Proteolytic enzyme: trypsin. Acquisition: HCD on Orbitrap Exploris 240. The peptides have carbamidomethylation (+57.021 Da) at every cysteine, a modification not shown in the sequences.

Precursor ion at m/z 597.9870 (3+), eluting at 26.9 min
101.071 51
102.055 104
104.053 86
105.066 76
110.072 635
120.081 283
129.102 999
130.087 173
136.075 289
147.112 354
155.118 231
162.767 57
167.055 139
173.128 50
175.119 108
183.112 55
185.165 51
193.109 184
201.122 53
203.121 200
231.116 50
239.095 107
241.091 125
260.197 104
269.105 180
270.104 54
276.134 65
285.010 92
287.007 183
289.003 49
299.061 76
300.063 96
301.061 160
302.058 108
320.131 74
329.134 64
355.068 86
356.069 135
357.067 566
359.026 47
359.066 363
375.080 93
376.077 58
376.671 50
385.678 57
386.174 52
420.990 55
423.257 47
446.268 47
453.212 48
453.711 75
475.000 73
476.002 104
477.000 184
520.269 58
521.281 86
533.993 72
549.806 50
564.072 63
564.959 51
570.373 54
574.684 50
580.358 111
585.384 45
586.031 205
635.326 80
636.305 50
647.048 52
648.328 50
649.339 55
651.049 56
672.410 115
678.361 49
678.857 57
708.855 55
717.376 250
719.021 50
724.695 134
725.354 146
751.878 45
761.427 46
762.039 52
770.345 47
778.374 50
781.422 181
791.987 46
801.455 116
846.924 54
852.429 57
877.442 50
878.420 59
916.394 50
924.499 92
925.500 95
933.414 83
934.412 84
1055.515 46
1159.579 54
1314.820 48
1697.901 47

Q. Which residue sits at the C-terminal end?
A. K = lysine.

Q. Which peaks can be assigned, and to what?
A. 101.071 = immonium Q | 102.055 = immonium E | 104.053 = immonium M | 120.081 = immonium F | 129.102 = y1-H2O | 130.087 = y1-NH3 | 147.112 = y1 | 203.121 = a2 | 231.116 = b2 | 521.281 = y13 3+ | 564.959 = y14 3+ | 585.384 = y5 | 635.326 = y11-NH3 2+ | 672.410 = y6 | 708.855 = y12-NH3 2+ | 717.376 = y12 2+ | 781.422 = y13 2+ | 801.455 = y7 | 846.924 = y14 2+ | 878.420 = b7

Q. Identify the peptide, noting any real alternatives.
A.
1. VMKFQDELESGKRPK [secure]